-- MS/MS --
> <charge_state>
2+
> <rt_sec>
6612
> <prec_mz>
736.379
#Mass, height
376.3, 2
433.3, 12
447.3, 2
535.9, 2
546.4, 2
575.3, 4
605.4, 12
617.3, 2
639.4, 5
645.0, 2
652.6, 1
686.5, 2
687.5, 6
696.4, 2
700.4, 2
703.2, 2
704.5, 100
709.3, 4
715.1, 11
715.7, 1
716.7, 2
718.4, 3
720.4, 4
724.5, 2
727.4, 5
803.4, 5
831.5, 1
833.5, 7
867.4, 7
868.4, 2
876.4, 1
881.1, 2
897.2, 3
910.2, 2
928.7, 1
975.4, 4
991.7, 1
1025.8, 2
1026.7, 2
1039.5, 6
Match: [TMT6plex]-M[Oxidation]FDLN[Deamidated]GDGK[TMT6plex]
Probability: 99%
Monoisotopic mass: 1470.7430 Da
Share of listed intensity explained: 26%
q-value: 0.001
Protein match: Calretinin (Calb2, Q08331)
Species: Mus musculus
What each peak is: 376.3 y1, 433.3 y2, 605.4 y4, 639.4 b3, 720.4 y5, 724.5 a4, 727.4 prec-H2O++, 833.5 y6, 867.4 b5, 868.4 b5 iso1, 1039.5 b7

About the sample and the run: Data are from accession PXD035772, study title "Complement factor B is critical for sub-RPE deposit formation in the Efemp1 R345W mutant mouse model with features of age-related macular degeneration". Sample source (organism): Mus musculus. Enzyme used for proteolysis: trypsin. The instrument was Orbitrap Fusion Lumos, and the fragmentation method was CID. Fragment tolerance: 0.5 m/z.